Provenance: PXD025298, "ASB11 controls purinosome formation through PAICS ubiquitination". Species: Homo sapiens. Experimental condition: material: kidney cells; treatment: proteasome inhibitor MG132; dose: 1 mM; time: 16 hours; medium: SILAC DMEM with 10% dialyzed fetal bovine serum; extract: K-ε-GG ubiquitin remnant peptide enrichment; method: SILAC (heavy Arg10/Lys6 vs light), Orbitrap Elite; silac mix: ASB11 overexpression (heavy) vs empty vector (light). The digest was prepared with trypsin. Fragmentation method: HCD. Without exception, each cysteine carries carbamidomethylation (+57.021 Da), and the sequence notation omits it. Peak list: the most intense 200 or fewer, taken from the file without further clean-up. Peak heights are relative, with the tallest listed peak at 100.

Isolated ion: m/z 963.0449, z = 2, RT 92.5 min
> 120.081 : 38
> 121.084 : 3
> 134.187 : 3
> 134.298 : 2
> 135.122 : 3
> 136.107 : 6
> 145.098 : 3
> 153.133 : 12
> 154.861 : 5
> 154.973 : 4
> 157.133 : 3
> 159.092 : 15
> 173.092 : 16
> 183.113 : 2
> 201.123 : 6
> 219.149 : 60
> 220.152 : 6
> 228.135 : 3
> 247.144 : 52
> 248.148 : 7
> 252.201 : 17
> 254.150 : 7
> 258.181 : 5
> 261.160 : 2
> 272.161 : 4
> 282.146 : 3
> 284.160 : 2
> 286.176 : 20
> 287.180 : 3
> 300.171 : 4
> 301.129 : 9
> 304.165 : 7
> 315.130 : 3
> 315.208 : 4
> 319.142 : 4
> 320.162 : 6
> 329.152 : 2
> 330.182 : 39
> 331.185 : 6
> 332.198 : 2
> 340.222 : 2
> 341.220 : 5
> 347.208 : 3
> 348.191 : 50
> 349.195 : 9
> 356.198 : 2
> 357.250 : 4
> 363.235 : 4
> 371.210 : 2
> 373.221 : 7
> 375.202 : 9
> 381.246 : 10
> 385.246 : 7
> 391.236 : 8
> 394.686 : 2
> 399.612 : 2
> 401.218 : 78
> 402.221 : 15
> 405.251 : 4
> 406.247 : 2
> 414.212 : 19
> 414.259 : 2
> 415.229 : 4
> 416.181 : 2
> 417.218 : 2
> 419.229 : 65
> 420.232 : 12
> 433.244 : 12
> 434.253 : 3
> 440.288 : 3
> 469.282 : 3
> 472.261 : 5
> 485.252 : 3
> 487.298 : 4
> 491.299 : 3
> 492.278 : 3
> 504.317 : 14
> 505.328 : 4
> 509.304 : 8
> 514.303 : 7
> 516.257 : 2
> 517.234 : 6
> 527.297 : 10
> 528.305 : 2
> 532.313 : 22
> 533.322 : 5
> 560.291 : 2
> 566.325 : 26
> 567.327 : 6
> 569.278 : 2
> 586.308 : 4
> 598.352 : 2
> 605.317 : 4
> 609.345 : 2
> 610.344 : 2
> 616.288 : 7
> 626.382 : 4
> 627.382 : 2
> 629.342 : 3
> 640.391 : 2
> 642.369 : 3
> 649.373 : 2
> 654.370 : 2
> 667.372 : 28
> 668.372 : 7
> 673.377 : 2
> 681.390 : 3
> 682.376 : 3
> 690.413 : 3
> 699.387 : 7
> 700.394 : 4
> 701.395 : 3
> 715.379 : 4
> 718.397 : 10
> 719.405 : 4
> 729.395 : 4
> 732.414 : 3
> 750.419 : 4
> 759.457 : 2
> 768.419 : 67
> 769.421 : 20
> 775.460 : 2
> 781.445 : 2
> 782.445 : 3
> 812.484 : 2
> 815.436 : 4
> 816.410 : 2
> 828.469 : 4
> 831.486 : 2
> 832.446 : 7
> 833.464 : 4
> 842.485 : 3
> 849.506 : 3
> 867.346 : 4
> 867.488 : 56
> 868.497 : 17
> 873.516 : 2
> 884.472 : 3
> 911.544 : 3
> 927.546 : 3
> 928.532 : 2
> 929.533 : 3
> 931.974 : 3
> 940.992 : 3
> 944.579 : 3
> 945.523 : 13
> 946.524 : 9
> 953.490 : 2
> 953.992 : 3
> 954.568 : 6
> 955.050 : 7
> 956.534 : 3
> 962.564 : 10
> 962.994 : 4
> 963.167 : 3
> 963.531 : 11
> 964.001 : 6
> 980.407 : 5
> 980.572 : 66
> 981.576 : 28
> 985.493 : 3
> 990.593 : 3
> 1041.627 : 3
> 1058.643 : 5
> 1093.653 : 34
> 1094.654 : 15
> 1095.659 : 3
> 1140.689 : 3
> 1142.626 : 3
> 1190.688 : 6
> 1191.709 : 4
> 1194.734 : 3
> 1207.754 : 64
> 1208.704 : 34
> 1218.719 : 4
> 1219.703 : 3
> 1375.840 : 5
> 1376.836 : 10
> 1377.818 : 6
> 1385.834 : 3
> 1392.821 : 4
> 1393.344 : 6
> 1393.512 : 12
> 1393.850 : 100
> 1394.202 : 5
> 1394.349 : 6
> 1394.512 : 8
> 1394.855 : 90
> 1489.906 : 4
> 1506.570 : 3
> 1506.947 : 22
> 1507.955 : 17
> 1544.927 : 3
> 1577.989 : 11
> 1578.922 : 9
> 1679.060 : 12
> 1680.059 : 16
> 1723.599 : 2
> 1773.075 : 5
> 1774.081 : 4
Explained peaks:
m/z 120.08: imm(F)
m/z 121.08: imm(F) 13C
m/z 135.12: y1-H2O
m/z 136.11: y1-NH3
m/z 145.10: internal TA-CO
m/z 153.13: y1
m/z 159.09: imm(W)
m/z 173.09: internal TA
m/z 183.11: internal VT-H2O
m/z 201.12: internal VT
m/z 219.15: a2
m/z 220.15: a2 13C
m/z 228.14: internal NL
m/z 247.14: b2
m/z 248.15: b2 13C
m/z 252.20: y2
m/z 254.15: internal VTA-H2O
m/z 272.16: internal VTA
m/z 286.18: internal TAI
m/z 287.18: internal TAI 13C
m/z 300.17: internal IW
m/z 301.13: internal WN
m/z 315.13: internal GQE
m/z 330.18: b3-H2O
m/z 331.19: b3-H2O 13C
m/z 341.22: internal NLL
m/z 348.19: b3
m/z 349.20: b3 13C
m/z 363.24: y3-H2O
m/z 371.21: internal AIW
m/z 381.25: y3
m/z 385.25: internal VTAI
m/z 391.24: a4
m/z 401.22: b4-H2O
m/z 402.22: b4-H2O 13C
m/z 414.21: internal IWN
m/z 416.18: internal TGQE
m/z 419.23: b4
m/z 420.23: b4 13C
m/z 434.25: y8^2
m/z 440.29: internal NLLV
m/z 472.26: internal TAIW
m/z 485.25: internal AIWN
m/z 491.30: y4-H2O
m/z 492.28: y4-NH3
m/z 504.32: a5
m/z 505.33: a5 13C
m/z 509.30: y4
m/z 514.30: b5-H2O
m/z 527.30: internal IWNL
m/z 528.31: internal IWNL 13C
m/z 532.31: b5
m/z 533.32: b5 13C
m/z 566.33: y5
m/z 567.33: y5 13C
m/z 667.37: y6
m/z 668.37: y6 13C
m/z 718.40: b6
m/z 719.41: b6 13C
m/z 750.42: y7-H2O
m/z 768.42: y7
m/z 769.42: y7 13C
m/z 832.45: b7
m/z 867.49: y8
m/z 868.50: y8 13C
m/z 945.52: b8
m/z 946.52: b8 13C
m/z 980.57: y9
m/z 981.58: y9 13C
m/z 1093.65: y10
m/z 1094.65: y10 13C
m/z 1095.66: y10 13C2
m/z 1190.69: y11-NH3
m/z 1191.71: y11-NH3 13C
Interpretation: FVTAIWNLLVTTGQEVK(+6.02)
Certainty: almost certain
PTMs: a heavy SILAC label on K17; Elemental formula: C84[13C]6H143N21O25; Precursor error: -0.7 ppm; Matched intensity: 59%; Bond coverage: 15 of 16; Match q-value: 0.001; Protein: Exportin-2 (CSE1L, P55060); Stretches of unproven order: F1-V2